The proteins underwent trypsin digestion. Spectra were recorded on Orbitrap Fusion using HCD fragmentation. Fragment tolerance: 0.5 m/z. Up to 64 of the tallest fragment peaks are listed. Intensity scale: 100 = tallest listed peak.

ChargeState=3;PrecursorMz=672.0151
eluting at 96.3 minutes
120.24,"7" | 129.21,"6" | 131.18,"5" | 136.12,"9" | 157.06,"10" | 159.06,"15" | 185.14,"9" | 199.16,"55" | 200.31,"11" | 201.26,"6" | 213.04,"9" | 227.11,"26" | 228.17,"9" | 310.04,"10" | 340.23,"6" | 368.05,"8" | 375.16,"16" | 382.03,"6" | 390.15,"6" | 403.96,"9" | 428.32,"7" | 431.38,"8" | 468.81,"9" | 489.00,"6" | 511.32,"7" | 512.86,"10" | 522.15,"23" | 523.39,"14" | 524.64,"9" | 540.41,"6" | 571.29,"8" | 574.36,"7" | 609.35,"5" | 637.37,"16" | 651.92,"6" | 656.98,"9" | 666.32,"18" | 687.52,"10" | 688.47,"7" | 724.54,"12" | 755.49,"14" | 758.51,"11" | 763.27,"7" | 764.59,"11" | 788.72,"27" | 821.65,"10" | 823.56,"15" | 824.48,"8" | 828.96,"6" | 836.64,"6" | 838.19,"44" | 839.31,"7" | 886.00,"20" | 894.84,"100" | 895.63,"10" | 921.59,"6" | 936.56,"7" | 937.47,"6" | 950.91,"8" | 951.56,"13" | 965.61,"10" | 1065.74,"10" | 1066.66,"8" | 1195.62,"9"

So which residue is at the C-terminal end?
R (arginine).

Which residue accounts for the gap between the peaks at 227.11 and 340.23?
The observed gap, 113.12, agrees with the residue mass of leucine or isoleucine (L/I), 113.08.

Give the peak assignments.
imm(F) 120.24, y(1)-H2O 157.06, imm(W) 159.06, a(2) 199.16, b(2) 227.11, b(3) 340.23, y(3) 375.16, y(7)++ 468.81, y(4) 522.15, y(5) 637.37, y(12)++ 788.72, y(6) 823.56, y(6) M+1 824.48, y(13)-H2O++ 828.96, y(13)++ 838.19, y(14)++ 894.84, y(7) 936.56, y(15)++ 950.91

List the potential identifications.
ILLVEDHEEIWDFLSR (prob. 99%)

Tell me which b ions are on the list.
b2 and b3.

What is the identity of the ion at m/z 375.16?
The ion y(3) accounts for m/z 375.16: the last 3 residues (LSR), charge 1+.

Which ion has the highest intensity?
m/z 894.84 corresponds to y(14)++, i.e. the last 14 residues (LVEDHEEIWDFLSR), charge 2+.

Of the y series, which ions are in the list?
y3, y4, y5, y6, y7, y12, y13, y14 and y15.